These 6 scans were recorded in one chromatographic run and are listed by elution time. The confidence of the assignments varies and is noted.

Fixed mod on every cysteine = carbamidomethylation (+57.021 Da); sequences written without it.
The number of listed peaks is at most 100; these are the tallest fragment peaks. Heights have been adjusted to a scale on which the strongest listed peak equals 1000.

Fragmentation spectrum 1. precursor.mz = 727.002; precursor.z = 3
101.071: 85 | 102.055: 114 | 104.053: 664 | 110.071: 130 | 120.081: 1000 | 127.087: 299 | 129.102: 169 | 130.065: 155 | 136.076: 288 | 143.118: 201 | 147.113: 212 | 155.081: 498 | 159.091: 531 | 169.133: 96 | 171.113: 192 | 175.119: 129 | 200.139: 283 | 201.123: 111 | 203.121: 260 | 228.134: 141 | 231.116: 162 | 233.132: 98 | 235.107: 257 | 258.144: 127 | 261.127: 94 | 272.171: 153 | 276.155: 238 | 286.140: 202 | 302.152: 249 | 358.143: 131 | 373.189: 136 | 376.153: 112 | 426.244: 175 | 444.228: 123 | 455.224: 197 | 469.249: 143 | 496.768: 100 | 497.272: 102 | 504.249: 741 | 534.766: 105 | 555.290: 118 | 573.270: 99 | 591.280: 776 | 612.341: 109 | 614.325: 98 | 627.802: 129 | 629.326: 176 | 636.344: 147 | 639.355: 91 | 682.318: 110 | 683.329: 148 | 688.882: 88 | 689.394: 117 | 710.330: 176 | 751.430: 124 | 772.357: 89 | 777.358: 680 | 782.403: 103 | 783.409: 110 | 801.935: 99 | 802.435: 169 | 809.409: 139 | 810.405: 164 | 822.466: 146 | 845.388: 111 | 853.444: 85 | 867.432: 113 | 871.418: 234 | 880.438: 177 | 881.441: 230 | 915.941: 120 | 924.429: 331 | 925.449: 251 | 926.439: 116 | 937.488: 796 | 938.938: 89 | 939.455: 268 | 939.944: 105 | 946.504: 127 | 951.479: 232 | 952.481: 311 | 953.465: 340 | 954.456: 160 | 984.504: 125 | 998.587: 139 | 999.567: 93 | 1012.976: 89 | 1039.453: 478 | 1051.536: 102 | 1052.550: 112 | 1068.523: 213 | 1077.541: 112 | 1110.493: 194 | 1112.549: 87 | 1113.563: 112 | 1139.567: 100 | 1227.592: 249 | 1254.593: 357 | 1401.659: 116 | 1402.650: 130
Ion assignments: y1 +K (147.113), y2 +E (276.155), y4 +PM (504.249), y5 +S (591.280), y6 +W (777.358), y7 +F (924.429), y8 +D (1039.453), y9 +A (1110.493), y16++ (938.938), b2 +GP (155.081), b3 +F (302.152), b7 (751.430), b8 +A (822.466), b9 +D (937.488), b9++ (469.249), b10 +M (1068.523), b10++ (534.766), b11 +A (1139.567), b12 +D (1254.593), b12++ (627.802), b13 +F (1401.659), y1-H2O (129.102), y2-H2O (258.144), y5-H2O (573.270), a2 (127.087), int. VA-CO (143.118), int. VA (171.113), int. VAD (286.140), int. PME (358.143), int. PRPVAD (636.344), imm. E (102.055), imm. M (104.053), imm. F (120.081), imm. W (159.091)
Likeliest peptide: GPFPRPVADMADFWSPMEK isolated at M+1
Est. probability: 90%
Other contenders: none close
Molecular formula: C100H144N24O27S2
Explained intensity: 52%
Bond coverage: 13 of 18
Measured neutral mass: 2177.984 Da (M+1 peak)
Order taken from the database: G1-P2, P4-V7, P16-M17

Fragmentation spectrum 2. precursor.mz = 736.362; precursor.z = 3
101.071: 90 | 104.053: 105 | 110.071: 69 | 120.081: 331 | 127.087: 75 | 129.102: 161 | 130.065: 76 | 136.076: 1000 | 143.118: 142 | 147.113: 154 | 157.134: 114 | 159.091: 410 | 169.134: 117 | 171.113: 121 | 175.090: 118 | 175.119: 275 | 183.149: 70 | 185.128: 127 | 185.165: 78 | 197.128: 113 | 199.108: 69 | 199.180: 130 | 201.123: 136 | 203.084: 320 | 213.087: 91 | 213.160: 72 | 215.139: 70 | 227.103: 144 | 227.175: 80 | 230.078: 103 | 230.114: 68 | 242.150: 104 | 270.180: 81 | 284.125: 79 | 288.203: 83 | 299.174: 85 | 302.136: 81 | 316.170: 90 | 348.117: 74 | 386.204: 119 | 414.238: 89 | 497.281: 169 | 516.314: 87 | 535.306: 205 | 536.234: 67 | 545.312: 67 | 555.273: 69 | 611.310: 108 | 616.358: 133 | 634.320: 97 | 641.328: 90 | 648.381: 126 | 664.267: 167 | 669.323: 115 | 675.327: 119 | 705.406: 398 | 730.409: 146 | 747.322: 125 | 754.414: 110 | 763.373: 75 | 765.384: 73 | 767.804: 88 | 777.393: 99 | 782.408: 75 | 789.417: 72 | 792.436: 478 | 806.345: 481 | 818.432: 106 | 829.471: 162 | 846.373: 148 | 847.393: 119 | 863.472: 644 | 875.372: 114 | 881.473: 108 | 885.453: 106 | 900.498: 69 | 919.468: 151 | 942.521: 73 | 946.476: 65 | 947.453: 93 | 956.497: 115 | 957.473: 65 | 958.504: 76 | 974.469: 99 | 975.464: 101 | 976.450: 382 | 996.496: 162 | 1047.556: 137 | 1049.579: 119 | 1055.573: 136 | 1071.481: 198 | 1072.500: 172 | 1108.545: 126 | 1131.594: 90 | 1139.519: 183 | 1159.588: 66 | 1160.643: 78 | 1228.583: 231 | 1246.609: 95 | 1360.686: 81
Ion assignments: y1 +R (175.119), y2 +L (288.203), y4 +VE (516.314), y6 +DV (730.409), y9 +PDI (1055.573), b2 +IT (215.139), y13-H2O++ (765.384), b2-H2O (197.128), imm. Y (136.076)
Likeliest peptide: ITLDTDDVYDPDIDVVELR isolated at M+1
Est. probability: 85%
Other contenders: none close
Molecular formula: C96H152N22O37
Explained intensity: 14%
Bond coverage: 6 of 18
Measured neutral mass: 2206.064 Da (M+1 peak)
Order taken from the database: I1-T2, L3-D10, P11-I13, D14-V15, V16-E17

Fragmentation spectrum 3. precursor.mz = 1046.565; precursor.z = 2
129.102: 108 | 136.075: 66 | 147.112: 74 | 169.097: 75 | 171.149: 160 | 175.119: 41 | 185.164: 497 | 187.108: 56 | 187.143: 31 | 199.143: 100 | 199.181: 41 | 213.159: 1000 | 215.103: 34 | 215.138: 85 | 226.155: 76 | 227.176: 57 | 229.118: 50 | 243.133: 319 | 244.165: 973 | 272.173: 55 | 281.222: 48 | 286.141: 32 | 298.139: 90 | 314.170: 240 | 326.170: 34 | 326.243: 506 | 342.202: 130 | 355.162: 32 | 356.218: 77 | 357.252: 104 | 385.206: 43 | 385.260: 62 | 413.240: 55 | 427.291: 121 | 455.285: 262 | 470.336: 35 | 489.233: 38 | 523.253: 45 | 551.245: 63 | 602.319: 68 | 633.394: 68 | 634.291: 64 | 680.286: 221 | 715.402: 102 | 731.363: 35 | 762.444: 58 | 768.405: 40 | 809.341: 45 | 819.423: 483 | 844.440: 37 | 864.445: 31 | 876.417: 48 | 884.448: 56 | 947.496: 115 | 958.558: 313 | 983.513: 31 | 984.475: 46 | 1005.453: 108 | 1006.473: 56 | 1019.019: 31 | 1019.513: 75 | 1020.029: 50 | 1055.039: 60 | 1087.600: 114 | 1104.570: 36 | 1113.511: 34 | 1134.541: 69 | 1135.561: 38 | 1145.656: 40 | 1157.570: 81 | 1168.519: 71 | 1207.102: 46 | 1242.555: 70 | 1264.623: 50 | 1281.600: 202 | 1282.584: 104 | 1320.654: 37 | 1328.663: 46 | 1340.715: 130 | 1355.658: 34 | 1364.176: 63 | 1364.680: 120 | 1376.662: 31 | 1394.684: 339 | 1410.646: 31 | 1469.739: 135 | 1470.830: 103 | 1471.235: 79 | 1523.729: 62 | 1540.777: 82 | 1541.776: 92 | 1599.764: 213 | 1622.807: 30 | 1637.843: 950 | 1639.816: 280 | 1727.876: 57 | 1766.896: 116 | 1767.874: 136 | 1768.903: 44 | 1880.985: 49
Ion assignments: y1 +K (147.112), y2 +P (244.165), y3 +I (357.252), y4 +L (470.336), y5 +Y (633.394), y6 +E (762.444), y8 +PV (958.558), y9 +E (1087.600), y12 +D(-h2o)GV (1340.715), y13 +E (1469.739), y14 +A (1540.777), y15 +P (1637.843), y15++ (819.423), y16 +E (1766.896), b2 +VI (213.159), b3 +I (326.243), b4 +E (455.285), b15 (1622.807), y1-H2O (129.102), y2-H2O (226.155), a2 (185.164), a4 (427.291), int. PA (169.097), int. II-CO (199.181), int. IE-CO (215.138), int. II (227.176), int. VE (229.118), int. IE (243.133), int. GVE (286.141), int. EPA (298.139), int. VEP (326.170), int. IIE (356.218), int. PVEY (489.233), int. PAED(-h2o)GV (551.245), int. PVEYL (602.319), int. PVEYLI (715.402), imm. Y (136.075), y14 isotope (1541.776)
Likeliest peptide: VIIEPAED(-h2o)GVEPVEYLIPK
Est. probability: 85%
Other contenders: none close
Molecular formula: C98H154N20O30
Explained intensity: 61%
Bond coverage: 14 of 18
Measured neutral mass: 2091.115 Da
Order taken from the database: V1-I2, D8-V10, P12-V13

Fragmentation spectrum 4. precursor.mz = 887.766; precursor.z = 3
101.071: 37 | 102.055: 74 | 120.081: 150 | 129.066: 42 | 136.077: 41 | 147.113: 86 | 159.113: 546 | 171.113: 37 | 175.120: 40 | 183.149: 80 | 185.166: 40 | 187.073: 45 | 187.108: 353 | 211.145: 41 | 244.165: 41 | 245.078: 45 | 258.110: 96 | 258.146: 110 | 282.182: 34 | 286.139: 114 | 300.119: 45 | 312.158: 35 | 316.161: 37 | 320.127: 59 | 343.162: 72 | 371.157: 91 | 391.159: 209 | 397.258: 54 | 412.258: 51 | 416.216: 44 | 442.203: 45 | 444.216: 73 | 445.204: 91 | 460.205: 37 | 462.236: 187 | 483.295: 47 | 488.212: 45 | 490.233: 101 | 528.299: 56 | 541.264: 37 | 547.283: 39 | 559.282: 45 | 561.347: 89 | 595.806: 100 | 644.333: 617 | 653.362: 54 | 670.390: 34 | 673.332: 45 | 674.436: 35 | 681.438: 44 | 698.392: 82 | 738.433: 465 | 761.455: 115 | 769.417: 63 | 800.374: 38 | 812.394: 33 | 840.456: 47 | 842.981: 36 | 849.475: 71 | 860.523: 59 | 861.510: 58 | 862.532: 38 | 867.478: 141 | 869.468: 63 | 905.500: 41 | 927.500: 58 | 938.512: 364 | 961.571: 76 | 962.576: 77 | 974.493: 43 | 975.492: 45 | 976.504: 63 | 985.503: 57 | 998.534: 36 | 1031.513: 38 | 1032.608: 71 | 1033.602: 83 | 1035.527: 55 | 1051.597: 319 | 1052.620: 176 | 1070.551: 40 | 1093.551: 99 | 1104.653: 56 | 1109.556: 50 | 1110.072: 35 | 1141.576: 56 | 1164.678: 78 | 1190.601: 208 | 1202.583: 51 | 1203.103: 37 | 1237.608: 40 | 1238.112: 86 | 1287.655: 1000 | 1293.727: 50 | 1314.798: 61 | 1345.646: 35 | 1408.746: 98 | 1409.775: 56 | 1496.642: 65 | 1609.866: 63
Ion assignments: y1 +K (147.113), y3 +HL (397.258), y4 +M (528.299), y6 +PI (738.433), y7 +E (867.478), y8 +A (938.512), y9 +L (1051.597), y10 +I (1164.678), y11 +E (1293.727), y12 +D (1408.746), y15++ +ESL (869.468), y18++ +TCA (1035.527), y22++ (1237.608), b2 +SV (187.108), b3 +A (258.146), b5 +GE (444.216), b14 (1496.642), y7-H2O (849.475), y9-H2O (1033.602), a2 (159.113), a5 (416.216), int. AGE (258.110), imm. E (102.055), imm. F (120.081), y22++ isotope (1238.112)
Likeliest peptide: SVAGEFTCAESLDEILAEPIMHLK isolated at M+1
Est. probability: 99%
Other contenders: none close
Molecular formula: C116H186N28O39S2
Explained intensity: 37%
Bond coverage: 15 of 23
Measured neutral mass: 2660.276 Da (M+1 peak)
Order taken from the database: S1-V2, G4-E5, T7-A9, E10-L12, P19-I20, H22-L23

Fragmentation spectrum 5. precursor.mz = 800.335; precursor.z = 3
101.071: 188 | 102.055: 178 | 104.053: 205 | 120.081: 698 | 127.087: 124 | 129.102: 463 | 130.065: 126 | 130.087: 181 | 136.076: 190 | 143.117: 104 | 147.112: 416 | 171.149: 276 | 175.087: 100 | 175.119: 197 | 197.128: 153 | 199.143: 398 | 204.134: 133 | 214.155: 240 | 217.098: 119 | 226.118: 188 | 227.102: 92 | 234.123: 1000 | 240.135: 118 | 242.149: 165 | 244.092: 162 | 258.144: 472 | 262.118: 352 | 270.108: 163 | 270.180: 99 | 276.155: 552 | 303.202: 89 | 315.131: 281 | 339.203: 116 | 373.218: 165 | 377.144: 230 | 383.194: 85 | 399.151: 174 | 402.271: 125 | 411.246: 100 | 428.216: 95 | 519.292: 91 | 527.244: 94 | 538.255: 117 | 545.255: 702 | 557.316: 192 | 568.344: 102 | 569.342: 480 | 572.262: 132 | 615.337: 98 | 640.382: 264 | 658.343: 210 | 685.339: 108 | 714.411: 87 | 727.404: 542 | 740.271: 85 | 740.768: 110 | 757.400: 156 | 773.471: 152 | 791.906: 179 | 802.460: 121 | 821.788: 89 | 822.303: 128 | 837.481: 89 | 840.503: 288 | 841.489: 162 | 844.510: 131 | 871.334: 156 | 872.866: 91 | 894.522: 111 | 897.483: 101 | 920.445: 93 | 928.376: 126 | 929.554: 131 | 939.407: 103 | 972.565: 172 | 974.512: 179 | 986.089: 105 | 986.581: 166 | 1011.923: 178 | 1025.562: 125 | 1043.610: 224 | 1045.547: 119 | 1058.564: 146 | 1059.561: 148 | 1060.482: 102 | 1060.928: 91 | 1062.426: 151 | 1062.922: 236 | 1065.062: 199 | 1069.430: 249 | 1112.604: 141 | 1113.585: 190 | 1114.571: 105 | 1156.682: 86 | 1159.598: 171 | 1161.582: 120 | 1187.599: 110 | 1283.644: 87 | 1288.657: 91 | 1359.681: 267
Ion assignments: y1 +K (147.112), y2 +E (276.155), y5 +PGD (545.255), y6 +L (658.343), y7 +V (757.400), y15++ (872.866), y17++ +FM (1011.923), y18++ +D (1069.430), b2 +NF (262.118), b3 +D (377.144), y1-H2O (129.102), y1-NH3 (130.087), y2-H2O (258.144), y5-H2O (527.244), y18-NH3++ (1060.928), b7-NH3 (822.303), a2 (234.123), int. PGD (270.108), int. LPGD (383.194), int. PGDE (399.151), imm. E (102.055), imm. M (104.053), imm. F (120.081), imm. Y (136.076)
Likeliest peptide: NFDFMSPWEGTEYVLPGDEK with a potassium ion in place of a proton (+37.956 Da) (unlocalised)
Est. probability: 40%
Other contenders: none close
Measured neutral mass: 2397.983 Da

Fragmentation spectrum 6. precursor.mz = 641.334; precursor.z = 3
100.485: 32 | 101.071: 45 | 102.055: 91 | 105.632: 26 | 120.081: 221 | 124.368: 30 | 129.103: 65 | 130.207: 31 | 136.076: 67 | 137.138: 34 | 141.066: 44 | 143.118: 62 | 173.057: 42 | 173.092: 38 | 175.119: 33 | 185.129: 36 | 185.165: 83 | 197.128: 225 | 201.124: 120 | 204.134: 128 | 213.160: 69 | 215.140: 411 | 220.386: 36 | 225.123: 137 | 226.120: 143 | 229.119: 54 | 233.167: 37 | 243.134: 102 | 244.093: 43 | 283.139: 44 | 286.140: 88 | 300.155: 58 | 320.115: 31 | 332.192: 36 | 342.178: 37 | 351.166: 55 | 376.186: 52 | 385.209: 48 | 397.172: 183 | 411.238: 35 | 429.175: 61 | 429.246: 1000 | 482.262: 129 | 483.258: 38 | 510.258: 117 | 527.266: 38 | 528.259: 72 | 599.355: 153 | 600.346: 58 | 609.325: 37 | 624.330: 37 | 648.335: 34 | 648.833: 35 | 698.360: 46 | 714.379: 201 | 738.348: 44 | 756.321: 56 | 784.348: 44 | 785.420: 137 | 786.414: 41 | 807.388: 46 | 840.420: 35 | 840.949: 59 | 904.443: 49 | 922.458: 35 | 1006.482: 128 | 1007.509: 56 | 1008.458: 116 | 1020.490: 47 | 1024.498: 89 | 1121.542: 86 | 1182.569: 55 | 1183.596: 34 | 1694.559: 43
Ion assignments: y2 +GK (204.134), y3 +Q (332.192), y4 +P (429.246), y6 +GI (599.355), y7 +D (714.379), y8 +A (785.420), y11 +FD(na)I (1182.569), y12++ +L (648.335), b2 +EL (243.134), b3 +G (300.155), b5 +DI (528.259), b9 (1024.498), y1-H2O (129.103), y4-H2O (411.238), b2-H2O (225.123), b4-H2O (397.172), b5-H2O (510.258), b6-H2O (609.325), b9-H2O (1006.482), a1 (102.055), a2 (215.140), int. GD (173.057), int. IA (185.129), int. IV-CO (185.165), int. DI-CO (201.124), int. IV (213.160), int. PQ (226.120), int. DI (229.119), int. ADG (244.093), int. PQG (283.139), int. LGD (286.140), int. GDIV (385.209), imm. Q (101.071), imm. F (120.081), y12++ isotope (648.833)
Likeliest peptide: ELGDIVLFDIADGIPQGK + a sodium ion in place of a proton (+21.982 Da) (site open)
Est. probability: 90%
Other contenders: none close
Measured neutral mass: 1920.980 Da

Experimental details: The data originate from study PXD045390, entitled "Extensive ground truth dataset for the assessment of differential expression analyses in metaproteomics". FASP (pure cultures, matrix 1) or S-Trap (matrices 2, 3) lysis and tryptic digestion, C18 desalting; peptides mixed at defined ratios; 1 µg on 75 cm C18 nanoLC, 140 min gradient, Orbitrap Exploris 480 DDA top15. Digestion enzyme: trypsin. Instrument used: Orbitrap Exploris 480. Fragmentation used: HCD.